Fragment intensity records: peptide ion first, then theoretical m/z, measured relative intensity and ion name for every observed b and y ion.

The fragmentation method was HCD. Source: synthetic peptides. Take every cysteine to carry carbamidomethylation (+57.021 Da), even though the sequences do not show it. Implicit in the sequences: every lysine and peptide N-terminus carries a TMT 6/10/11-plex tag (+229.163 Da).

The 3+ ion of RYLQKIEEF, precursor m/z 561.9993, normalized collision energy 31
166.0863 999 y1
193.6393 114 b1(2+)
395.7423 143 b4(2+)
574.3712 599 b5(2+)
630.9133 514 b6(2+)
662.4187 171 b3
695.4346 828 b7(2+)
759.9559 685 b8(2+)
790.4773 200 b4
894.5134 257 y5
1022.5720 171 y6

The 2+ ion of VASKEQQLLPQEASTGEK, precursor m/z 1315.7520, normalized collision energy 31
329.2386 40 b1
376.2757 170 y1
487.3078 40 b3
505.3183 40 y2
562.3398 100 y3
663.3875 70 y4
750.4195 140 y5
821.4566 170 y6
844.5657 60 b4
950.4992 90 y7
973.6083 110 b5
1101.6669 70 b6
1116.1178 50 y16(2+)
1151.6364 130 y17(2+)
1175.6106 999 y9
1229.7255 120 b7
1288.6946 180 y10
1342.8094 270 b8
1401.7787 70 y11
1455.8936 609 b9

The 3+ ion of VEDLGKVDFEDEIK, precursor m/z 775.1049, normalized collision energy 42
329.2386 320 b1
376.2757 629 y1
458.2812 230 b2
489.3598 300 y2
550.8394 210 b6(2+)
573.3082 999 b3
600.3737 110 b7(2+)
618.4024 420 y3
657.8871 549 b8(2+)
686.3922 150 b4
731.4213 40 b9(2+)
733.4293 200 y4
743.4137 150 b5
795.9426 60 b10(2+)
819.4612 50 y10(2+)
853.4561 320 b11(2+)
862.4719 100 y5
876.0032 80 y11(2+)
917.9774 110 b12(2+)
933.5167 30 y12(2+)
974.5194 20 b13(2+)
998.0380 30 y13(2+)
1009.5403 270 y6
1100.6716 40 b6
1124.5673 120 y7
1223.6357 80 y8
1314.7670 30 b8

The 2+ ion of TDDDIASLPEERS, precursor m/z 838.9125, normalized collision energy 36
262.1510 320 y2
331.2179 320 b1
391.1936 639 y3
446.2448 519 b2
561.2718 519 b3
617.2889 320 y5
676.2987 999 b4
730.3730 90 y6
786.3912 140 b12(2+)
789.3828 220 b5
817.4050 160 y7
860.4199 250 b6
888.4421 170 y8
947.4519 330 b7
1001.5262 460 y9
1060.5360 190 b8
1116.5531 230 y10
1231.5801 170 y11
1286.6313 40 b10
1346.6071 40 y12
1415.6740 30 b11

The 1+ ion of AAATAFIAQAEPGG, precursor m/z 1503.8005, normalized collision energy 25
301.2073 10 b1
372.2444 20 b2
443.2816 40 b3
544.3292 50 b4
615.3663 140 b5
629.2889 10 y7
762.4348 250 b6
875.5188 420 b7
946.5559 300 b8
1074.6145 300 b9
1145.6516 310 b10
1274.6942 999 b11
1371.7469 30 b12
1428.7684 20 b13

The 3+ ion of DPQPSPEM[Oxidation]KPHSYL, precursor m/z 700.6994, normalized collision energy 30
345.1971 756 b1
442.2499 54 b2
487.2870 27 y6(2+)
519.2562 81 y4
560.8047 108 y7(2+)
570.3085 999 b3
616.3090 459 y5
673.8524 432 y9(2+)
742.8946 891 b9(2+)
754.3933 486 b5
765.8948 189 y11(2+)
859.9504 81 b11(2+)
878.4505 135 y13(2+)
973.5668 54 y6
980.4886 54 b7
1120.6022 27 y7
1346.6976 108 y9

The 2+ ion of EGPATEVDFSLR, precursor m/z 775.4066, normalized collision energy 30
175.1190 260 y1
359.2128 410 b1
375.2350 40 y3
416.2343 160 b2
522.3035 999 y4
584.3242 100 b4
685.3718 90 b5
736.3988 90 y6
814.4144 170 b6
913.4828 90 b7
1028.5098 719 b8
1134.5790 110 y10
1191.6005 220 y11
1262.6102 40 b10
1375.6943 40 b11

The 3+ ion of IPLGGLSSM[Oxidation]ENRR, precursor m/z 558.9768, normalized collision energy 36
175.1190 307 y1
223.1351 307 y3(2+)
287.6564 46 y4(2+)
331.2201 15 y2
343.2543 999 b1
440.3070 31 b2
445.2630 61 y3
553.3911 92 b3
561.7697 15 y10(2+)
574.3056 31 y4
610.4125 108 b4
618.3117 15 y11(2+)
666.8381 384 y12(2+)
667.4340 661 b5
750.9057 46 b12(2+)
780.5181 169 b6
867.5501 61 b7
954.5822 15 b8

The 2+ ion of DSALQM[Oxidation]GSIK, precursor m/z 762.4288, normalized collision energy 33
345.1971 729 b1
376.2757 999 y1
432.2292 370 b2
489.3598 290 y2
503.2663 729 b3
576.3918 180 y3
616.3503 719 b4
633.4133 589 y4
744.4089 729 b5
780.4487 140 y5
891.4443 90 b6
908.5073 80 y6
948.4658 20 b7
1021.5913 30 y7
1035.4978 40 b8
1092.6284 20 y8
1148.5819 40 b9
1179.6605 60 y9

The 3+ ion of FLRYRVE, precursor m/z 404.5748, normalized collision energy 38
148.0604 250 y1
247.1288 70 y2
323.7155 470 b3(2+)
361.7008 30 y5(2+)
377.2386 999 b1
403.2299 180 y3
405.2472 300 b4(2+)
418.2429 140 y6(2+)
490.3227 260 b2
566.2933 470 y4
809.4871 60 b4

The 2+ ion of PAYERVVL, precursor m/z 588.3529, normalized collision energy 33
132.1019 130 y1
231.1703 390 y2
398.2601 280 b2
423.7372 999 b5(2+)
473.2714 450 b6(2+)
486.3398 350 y4
522.8056 989 b7(2+)
561.3234 370 b3
615.3824 70 y5
690.3660 370 b4
778.4457 130 y6
849.4828 160 y7